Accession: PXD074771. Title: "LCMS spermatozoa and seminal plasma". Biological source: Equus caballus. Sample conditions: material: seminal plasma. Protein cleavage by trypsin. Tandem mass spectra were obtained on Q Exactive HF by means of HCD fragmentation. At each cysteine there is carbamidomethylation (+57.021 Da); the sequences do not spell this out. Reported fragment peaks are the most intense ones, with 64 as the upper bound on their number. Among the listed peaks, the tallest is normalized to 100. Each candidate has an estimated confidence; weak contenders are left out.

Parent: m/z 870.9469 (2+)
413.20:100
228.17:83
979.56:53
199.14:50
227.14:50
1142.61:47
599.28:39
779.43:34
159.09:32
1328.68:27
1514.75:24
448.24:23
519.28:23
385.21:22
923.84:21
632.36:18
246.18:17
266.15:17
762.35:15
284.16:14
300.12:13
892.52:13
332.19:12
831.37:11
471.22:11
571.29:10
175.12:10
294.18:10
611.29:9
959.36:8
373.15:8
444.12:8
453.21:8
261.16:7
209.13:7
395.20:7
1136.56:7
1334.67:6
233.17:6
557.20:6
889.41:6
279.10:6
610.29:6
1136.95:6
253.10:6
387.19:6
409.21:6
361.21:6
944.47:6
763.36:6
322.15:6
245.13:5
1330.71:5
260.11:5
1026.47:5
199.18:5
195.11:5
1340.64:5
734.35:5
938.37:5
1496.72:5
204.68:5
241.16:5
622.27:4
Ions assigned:
- 159.09: Imm-W
- 199.14: a(2)
- 209.13: b(2)-H2O
- 227.14: b(2)
- 233.17: int IF-CO
- 246.18: y(2)
- 261.16: int IF
- 266.15: b(3)-H2O
- 284.16: b(3)
- 332.19: int FLA
- 361.21: y(3)
- 373.15: int GEW
- 385.21: a(4)
- 387.19: int LASD
- 395.20: b(4)-H2O
- 413.20: b(4)
- 448.24: y(4)
- 519.28: y(5)
- 571.29: a(5)
- 599.28: b(5)
- 632.36: y(6)
- 734.35: a(6)
- 762.35: b(6)
- 779.43: y(7)
- 831.37: b(7)-H2O
- 892.52: y(8)
- 944.47: b(8)-H2O
- 979.56: y(9)
- 1142.61: y(10)
- 1328.68: y(11)
- 1496.72: y(13)-H2O
- 1514.75: y(13)
First choice: [+26.0157]-ISGEWYSIFLASDVK
Assignment confidence: probable
Could also be: nothing close
Mods: an acetaldehyde adduct on the N-terminus; Theoretical neutral mass: 1739.8770 Da; Precursor error: +1.3 ppm; Cleavages seen: 12 of 14; Order not fixed by the main ion series: I1-S2, V14-K15